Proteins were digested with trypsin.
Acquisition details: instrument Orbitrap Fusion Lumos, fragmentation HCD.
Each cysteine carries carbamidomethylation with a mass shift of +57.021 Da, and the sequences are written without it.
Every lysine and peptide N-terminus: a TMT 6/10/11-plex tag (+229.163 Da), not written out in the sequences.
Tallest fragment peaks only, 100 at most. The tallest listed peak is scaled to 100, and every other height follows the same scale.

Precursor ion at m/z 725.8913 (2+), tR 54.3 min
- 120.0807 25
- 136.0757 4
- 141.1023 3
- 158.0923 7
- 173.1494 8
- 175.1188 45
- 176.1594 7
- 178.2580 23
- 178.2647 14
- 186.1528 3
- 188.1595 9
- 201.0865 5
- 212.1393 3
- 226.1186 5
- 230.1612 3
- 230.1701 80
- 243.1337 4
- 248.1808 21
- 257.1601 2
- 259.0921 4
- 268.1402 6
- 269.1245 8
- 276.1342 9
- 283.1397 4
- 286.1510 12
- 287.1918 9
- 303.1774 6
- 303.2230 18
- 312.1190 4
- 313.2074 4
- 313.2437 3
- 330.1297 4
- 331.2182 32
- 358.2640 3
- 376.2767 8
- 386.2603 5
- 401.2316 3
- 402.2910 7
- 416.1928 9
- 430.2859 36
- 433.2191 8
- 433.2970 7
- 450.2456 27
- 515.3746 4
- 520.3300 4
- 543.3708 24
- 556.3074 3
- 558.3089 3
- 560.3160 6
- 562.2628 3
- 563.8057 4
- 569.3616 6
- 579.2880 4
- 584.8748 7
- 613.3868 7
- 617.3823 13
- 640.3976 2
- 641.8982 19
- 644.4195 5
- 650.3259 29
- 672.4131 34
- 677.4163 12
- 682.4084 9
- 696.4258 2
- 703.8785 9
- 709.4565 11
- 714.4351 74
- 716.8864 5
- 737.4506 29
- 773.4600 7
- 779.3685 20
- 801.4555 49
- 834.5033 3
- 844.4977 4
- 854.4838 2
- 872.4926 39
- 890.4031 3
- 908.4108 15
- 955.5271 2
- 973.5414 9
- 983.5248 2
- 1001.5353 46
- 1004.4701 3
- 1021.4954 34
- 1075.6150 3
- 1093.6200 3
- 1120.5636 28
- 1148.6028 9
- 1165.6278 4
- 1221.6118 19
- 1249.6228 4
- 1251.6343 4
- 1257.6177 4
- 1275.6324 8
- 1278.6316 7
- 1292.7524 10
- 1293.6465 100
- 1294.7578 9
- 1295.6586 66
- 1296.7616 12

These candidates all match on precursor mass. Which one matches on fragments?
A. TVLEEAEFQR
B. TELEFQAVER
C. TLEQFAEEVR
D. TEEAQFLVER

Choice A (TVLEEAEFQR). Matched b and y ion counts: 17 for A, 3 for B, 3 for C and 3 for D.

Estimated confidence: very strong, 99%
Ion assignments: 120.0807 is immonium F, 158.0923 is y1-NH3, 175.1188 is y1, 201.0865 is internal-EA, 230.1701 is intact tag, 243.1337 is internal-LE, 259.0921 is internal-EE, 276.1342 is internal-FQ, 286.1510 is y2-NH3, 303.1774 is y2, 303.2230 is a1, 312.1190 is internal-EEA-H2O, 330.1297 is internal-EEA, 331.2182 is b1, 402.2910 is a2, 430.2859 is b2, 433.2191 is y3-NH3, 450.2456 is y3, 515.3746 is a3, 543.3708 is b3, 562.2628 is y4-NH3, 579.2880 is y4, 644.4195 is a4, 650.3259 is y5, 672.4131 is b4, 716.8864 is precursor-H2O++, 773.4600 is a5, 779.3685 is y6, 801.4555 is b5, 844.4977 is a6, 854.4838 is b6-H2O, 872.4926 is b6, 890.4031 is y7-H2O, 908.4108 is y7, 973.5414 is a7, 983.5248 is b7-H2O, 1001.5353 is b7, 1004.4701 is y8-NH3, 1021.4954 is y8, 1120.5636 is y9, 1148.6028 is b8